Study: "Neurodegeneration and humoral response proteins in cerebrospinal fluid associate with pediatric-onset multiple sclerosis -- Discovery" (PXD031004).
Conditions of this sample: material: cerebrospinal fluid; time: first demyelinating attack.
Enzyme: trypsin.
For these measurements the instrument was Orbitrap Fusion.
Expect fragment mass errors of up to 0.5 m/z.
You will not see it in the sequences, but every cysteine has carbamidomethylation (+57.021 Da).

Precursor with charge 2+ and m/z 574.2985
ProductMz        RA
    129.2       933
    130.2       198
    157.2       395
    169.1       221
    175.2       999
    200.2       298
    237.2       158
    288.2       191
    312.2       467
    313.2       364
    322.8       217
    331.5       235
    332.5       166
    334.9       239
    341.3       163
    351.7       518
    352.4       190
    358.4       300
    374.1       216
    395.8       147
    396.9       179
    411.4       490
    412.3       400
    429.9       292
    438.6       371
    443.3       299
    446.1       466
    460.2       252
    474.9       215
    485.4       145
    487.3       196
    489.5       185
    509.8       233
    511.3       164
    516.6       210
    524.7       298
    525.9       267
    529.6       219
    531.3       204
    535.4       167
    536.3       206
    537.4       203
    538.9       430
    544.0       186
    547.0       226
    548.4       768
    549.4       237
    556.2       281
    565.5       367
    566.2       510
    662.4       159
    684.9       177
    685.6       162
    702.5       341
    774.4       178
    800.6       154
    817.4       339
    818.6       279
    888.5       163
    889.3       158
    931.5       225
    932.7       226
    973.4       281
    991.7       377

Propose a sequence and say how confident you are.
AKMDLEERR
Match probability: 0.99

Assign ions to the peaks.
y1+ at 175.2, y3+ at 460.2, y5+ at 702.5, y5++ at 351.7, y6+ at 817.4, y7++ at 474.9, y8++ at 538.9, b2+ at 200.2, b8+ at 973.4, y1-H2O+ at 157.2, y3-NH3+ at 443.3, prec-H2O++ at 565.5, prec-NH3++ at 566.2